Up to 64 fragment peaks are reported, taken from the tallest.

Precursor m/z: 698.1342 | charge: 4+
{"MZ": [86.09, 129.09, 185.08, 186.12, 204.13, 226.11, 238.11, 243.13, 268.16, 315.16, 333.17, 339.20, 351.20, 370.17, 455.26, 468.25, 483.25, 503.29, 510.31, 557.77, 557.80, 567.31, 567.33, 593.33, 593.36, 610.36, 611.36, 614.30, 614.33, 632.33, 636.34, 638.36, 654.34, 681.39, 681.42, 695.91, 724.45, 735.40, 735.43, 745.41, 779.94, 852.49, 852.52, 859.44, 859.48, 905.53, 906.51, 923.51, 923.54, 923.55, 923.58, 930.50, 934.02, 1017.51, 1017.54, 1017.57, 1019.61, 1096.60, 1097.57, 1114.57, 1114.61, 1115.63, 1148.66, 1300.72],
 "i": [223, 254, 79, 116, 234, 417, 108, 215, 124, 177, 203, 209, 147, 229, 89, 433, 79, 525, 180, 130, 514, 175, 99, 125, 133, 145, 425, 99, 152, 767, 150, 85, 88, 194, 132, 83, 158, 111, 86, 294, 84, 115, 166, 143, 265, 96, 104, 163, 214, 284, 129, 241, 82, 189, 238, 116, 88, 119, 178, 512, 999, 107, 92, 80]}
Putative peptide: GGKPGLTIQAPQLEVSVPSANIEGLEGK, probability 0.90
Monoisotopic mass: 2788.4971 Da
Mass error: +3.8 ppm
Bond coverage: 14 of 27
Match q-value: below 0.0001
Source protein: Neuroblast differentiation-associated protein AHNAK (AHNAK, Q09666)
Neutral mass: 2788.508 Da
Peaks accounted for: 632.33 y6 | 503.29 y5 | 557.80 y11^2 | 1114.57 y11 | 468.25 int. PQLE | 611.36 b7 | 745.41 y7 | 930.50 y9 | 923.54 b10 | 333.17 y3 | 1017.51 y10 | 510.31 b6 | 1097.57 y11-NH3 | 315.16 y3-H2O | 724.45 b8 | 614.33 y6-H2O | 610.36 int. PGLTIQ | 859.44 y8 | 593.33 b7-H2O | 852.49 b9 | 906.51 b10-NH3 | 905.53 b10-H2O | 1148.66 b12 | 779.94 b16-H2O^2 | 934.02 y18^2

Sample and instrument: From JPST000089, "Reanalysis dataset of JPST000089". The sample derives from Homo sapiens. Peptides were identified with three search engines combined by a search-engine-independent score at 1% false discovery rate. Runs appear to be repeated analyses of one cell line without experimental groups. Sample conditions: strain: TIG-120; material: dermal fibroblast cells. Proteolysis: trypsin. The instrument used was TripleTOF 5600.